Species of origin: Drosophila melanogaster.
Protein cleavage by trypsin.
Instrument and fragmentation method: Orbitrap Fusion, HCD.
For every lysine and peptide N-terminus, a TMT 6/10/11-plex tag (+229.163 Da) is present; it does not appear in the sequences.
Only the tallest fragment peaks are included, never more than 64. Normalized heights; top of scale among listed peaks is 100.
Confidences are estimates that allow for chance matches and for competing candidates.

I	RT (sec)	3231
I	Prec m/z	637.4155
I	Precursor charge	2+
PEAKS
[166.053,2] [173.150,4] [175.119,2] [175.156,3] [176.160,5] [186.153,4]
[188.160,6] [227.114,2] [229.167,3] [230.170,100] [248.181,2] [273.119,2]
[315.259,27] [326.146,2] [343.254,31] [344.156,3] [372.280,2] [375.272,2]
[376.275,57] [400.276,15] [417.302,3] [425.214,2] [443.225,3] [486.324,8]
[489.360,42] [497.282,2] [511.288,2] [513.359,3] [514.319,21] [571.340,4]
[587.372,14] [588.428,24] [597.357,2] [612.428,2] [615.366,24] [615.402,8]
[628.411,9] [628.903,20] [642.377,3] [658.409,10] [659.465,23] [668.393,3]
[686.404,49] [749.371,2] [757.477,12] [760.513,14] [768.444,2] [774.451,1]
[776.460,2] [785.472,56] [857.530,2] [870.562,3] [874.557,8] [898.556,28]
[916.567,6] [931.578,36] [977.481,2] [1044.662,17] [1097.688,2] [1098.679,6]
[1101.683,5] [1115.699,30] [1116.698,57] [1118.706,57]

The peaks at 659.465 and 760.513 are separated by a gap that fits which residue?
The residue mass of threonine (T) is 101.048, which matches the gap of 101.048.

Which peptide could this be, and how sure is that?
LGNTAVIK, secure, 99%

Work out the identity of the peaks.
376.275: y1 +K | 489.360: y2 +I | 588.428: y3 +V | 659.465: y4 +A | 760.513: y5 +T | 874.557: y6 +N | 931.578: y7 +G | 343.254: b1 +L | 400.276: b2 +G | 514.319: b3 +N | 615.366: b4 +T | 686.404: b5 +A | 785.472: b6 +V | 898.556: b7 +I | 857.530: y6-NH3 | 597.357: b4-H2O | 668.393: b5-H2O | 768.444: b6-NH3 | 315.259: a1 | 372.280: a2 | 486.324: a3 | 587.372: a4 | 658.409: a5 | 757.477: a6 | 870.562: a7 | 628.411: precursor-H2O++ | 628.903: precursor-NH3++ | 273.119: GNT internal | 344.156: GNTA internal | 230.170: intact tag

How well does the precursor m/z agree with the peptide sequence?
Calc. m/z 637.4158, error -0.5 ppm.

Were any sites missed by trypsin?
No missed cleavages.

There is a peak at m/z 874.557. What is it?
Ion y6 is the peak at m/z 874.557: the last 6 residues (NTAVIK), charge 1+.

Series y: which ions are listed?
y1, y2, y3, y4, y5, y6 and y7.